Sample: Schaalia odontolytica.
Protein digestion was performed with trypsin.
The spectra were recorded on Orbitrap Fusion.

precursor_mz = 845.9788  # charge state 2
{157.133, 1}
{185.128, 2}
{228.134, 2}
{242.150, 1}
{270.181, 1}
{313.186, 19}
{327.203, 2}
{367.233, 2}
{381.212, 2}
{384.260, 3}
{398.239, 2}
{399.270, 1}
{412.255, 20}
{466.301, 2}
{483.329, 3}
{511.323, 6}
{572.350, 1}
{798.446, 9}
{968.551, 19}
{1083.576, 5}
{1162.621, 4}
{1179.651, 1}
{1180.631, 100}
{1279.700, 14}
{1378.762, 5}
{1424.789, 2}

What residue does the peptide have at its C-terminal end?
It is arginine (R).

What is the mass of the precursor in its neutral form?
M = (m/z − 1.00728) × 2 = 1689.943 Da.

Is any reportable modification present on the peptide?
Yes. Modification entry: deamidation on N7.

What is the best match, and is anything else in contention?
ALQVVPN[Deamidated]GLPEVVAQR
P(correct): 99%

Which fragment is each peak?
157.133: a2
185.128: b2
228.134: int QV
242.150: int LQ
270.181: int VVA
313.186: b3
327.203: int QVV
384.260: a4
398.239: int VVAQ
412.255: b4
483.329: a5
511.323: b5
572.350: y5
798.446: y7
968.551: y9
1083.576: y10
1162.621: y11-H2O
1180.631: y11
1279.700: y12
1378.762: y13

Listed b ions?
b2, b3, b4 and b5.